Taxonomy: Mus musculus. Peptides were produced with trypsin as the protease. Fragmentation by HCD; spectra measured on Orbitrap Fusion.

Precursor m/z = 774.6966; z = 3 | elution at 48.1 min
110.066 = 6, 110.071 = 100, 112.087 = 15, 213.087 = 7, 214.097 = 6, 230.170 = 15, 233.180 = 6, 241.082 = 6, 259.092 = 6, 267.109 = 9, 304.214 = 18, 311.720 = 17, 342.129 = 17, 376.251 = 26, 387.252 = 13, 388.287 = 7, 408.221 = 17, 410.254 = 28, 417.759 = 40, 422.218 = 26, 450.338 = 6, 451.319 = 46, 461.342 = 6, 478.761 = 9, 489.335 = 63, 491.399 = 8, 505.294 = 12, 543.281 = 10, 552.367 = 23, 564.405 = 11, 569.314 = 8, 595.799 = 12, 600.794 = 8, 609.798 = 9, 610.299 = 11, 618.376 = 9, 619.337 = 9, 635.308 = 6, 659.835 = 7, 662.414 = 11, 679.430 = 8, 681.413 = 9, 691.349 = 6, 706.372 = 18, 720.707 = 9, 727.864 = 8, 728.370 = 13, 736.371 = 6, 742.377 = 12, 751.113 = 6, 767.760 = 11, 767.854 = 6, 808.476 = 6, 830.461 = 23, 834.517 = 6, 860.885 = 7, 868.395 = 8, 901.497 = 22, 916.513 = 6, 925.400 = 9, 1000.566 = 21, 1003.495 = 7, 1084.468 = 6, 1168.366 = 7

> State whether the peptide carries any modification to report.
Yes; a TMTpro tag on the N-terminus, phosphorylation on S9, oxidation on M10 and a TMTpro tag on K14.

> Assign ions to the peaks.
451.32: y1 +K(+304.21)
564.41: y2 +L
679.43: y3 +D
808.48: y4 +E
619.34: b3 +(+304.21)-EGQ
706.37: b4 +S
422.22: b5^2+ +H
478.76: b6^2+ +L
543.28: b7^2+ +E
600.79: b8^2+ +D
691.35: y9-H3PO4^2+
635.31: b9-H3PO4^2+
110.07: imm. H

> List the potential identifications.
1. (+304.21)-EGQSHLEDS(+79.97)M(+15.99)EDLK(+304.21) (99%)